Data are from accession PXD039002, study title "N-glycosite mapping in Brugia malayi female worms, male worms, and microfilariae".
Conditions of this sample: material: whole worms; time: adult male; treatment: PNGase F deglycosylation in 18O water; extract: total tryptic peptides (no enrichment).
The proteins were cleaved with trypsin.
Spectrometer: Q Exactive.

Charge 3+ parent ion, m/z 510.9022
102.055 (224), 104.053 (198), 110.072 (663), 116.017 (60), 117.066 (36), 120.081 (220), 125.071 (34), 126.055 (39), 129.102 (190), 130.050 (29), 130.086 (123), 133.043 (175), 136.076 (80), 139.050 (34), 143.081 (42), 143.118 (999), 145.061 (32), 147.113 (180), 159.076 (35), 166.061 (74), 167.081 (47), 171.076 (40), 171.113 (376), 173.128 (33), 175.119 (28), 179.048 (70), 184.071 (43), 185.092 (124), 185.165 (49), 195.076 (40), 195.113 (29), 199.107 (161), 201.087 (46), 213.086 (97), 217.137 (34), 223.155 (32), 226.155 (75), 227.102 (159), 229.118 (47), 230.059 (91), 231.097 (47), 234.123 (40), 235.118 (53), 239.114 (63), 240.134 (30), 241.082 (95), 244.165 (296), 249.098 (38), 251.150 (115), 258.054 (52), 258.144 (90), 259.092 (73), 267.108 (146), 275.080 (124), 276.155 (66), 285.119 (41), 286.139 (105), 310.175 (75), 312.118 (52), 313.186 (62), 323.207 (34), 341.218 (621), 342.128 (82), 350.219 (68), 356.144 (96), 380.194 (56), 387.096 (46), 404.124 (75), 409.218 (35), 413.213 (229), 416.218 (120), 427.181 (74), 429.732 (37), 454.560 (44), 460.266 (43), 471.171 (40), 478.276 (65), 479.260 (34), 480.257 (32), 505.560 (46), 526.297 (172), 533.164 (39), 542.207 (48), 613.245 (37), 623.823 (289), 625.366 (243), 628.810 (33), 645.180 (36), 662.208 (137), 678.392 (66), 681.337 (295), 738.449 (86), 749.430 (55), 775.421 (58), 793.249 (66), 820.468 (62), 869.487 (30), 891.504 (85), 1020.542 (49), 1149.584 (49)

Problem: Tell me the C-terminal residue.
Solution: Lysine (K)

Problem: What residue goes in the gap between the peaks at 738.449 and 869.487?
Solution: The observed gap, 131.038, agrees with the residue mass of methionine (M), 131.040.

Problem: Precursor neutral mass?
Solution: Taking the proton mass 1.00728 off the m/z and then multiplying by 3 gives 1529.685 Da.

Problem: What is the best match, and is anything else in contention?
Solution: C(+57.02)NEEQ(+0.98)MIVLHEK (prob. 99%)

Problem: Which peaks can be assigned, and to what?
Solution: {"Imm-E": 102.055, "Imm-M": 104.053, "Imm-H": 110.072, "y1-18": 129.102, "y1-17": 130.086, "a1": 133.043, "y1": 147.113, "b2-17": 258.054, "y2-18": 258.144, "b2": 275.080, "y2": 276.155, "y5^2": 313.186, "internal-VLH": 350.219, "internal-LHE": 380.194, "b3-17": 387.096, "b3": 404.124, "y3": 413.213, "internal-VLHE": 479.260, "y4": 526.297, "b4": 533.164, "y5": 625.366, "y10^2": 628.810, "b5-17": 645.180, "b5": 662.208, "y6": 738.449, "b6": 793.249, "y7": 869.487}

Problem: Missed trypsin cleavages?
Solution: Missed cleavages: none.

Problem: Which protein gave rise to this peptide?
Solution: TAR DNA-binding protein 43 N-terminal domain-containing protein (Bm9363, A0A4E9F1C6), residues 819 to 830.